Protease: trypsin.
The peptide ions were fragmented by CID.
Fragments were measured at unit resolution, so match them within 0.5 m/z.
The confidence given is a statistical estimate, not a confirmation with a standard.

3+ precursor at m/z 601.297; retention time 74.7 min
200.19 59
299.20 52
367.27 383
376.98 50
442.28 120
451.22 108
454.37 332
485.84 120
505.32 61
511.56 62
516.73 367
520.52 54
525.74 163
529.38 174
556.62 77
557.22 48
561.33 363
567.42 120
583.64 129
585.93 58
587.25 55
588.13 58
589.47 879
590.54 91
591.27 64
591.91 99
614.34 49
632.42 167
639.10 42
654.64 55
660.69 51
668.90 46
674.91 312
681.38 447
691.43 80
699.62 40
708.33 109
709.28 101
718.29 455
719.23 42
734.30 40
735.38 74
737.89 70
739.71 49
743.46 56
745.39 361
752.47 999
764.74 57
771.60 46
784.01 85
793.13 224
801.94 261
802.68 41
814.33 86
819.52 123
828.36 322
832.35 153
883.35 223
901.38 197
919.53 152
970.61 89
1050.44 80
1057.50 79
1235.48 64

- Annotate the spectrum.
  367.27 -> y3, 454.37 -> y4, 567.42 -> y5, 681.38 -> y6, 752.47 -> y7, 376.98 -> y7 2+, 883.35 -> y8, 442.28 -> y8 2+, 970.61 -> y9, 485.84 -> y9 2+, 1057.50 -> y10, 529.38 -> y10 2+, 585.93 -> y11 2+, 801.94 -> y15 2+, 200.19 -> b2, 299.20 -> b3, 632.42 -> b6, 745.39 -> b7, 832.35 -> b8, 919.53 -> b9, 1050.44 -> b10, 525.74 -> b10 2+, 674.91 -> b13 2+, 718.29 -> b14 2+, 828.36 -> b16 2+, 735.38 -> y7-NH3, 743.46 -> y14-H2O 2+, 793.13 -> y15-H2O 2+, 614.34 -> b6-H2O, 451.22 -> b9-H2O 2+, 516.73 -> b10-H2O 2+, 737.89 -> b15-H2O 2+, 819.52 -> b16-H2O 2+, 561.33 -> b5 or b11 2+

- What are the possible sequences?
  AQVFDALSSMANISGYK (0.99)